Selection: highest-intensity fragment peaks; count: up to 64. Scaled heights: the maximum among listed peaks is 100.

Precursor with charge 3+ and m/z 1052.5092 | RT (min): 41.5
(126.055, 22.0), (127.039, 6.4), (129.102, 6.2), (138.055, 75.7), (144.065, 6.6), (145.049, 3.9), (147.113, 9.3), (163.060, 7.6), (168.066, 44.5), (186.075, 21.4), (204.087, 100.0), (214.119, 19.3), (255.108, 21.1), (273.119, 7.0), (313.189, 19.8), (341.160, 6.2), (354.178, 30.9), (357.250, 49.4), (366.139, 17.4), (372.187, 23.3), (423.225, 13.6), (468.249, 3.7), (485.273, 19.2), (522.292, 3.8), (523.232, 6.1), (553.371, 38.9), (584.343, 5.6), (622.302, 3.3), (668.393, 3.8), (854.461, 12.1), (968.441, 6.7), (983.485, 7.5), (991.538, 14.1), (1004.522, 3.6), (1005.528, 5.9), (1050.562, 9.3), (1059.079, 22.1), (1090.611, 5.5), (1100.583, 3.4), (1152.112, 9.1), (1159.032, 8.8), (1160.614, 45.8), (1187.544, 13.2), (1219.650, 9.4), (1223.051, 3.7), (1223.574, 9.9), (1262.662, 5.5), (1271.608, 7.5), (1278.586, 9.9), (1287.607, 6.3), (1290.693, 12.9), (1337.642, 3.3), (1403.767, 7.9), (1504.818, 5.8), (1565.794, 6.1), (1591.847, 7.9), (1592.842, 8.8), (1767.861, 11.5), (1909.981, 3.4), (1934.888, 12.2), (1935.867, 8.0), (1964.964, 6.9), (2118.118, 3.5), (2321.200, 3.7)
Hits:
1. VNVVNSTLAEVHWDPVPLK plus an N-glycan near 1038 Da; its composition is open	90%
Identified fragments: 129.102: y1-H2O, 138.055: HexNAc fragment, 144.065: HexNAc fragment, 147.113: y1, 168.066: HexNAc-2H2O, 186.075: HexNAc-H2O, 204.087: HexNAc, 214.119: b2, 313.189: b3, 357.250: y3, 366.139: HexHexNAc, 553.371: y5, 668.393: y6, 991.538: y8, 1059.079: Y0++, 1090.611: y9, 1160.614: Y1++, 1219.650: y10, 1290.693: y11, 1403.767: y12, 1504.818: y13, 1591.847: y14, 1592.842: y14 iso1

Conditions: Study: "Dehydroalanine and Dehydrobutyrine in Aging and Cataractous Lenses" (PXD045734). The sample comes from Homo sapiens. Recorded for this sample: material: lens fiber cells; extract: urea-insoluble fraction. The digesting enzyme was trypsin. Instrument and fragmentation method: Q Exactive, HCD.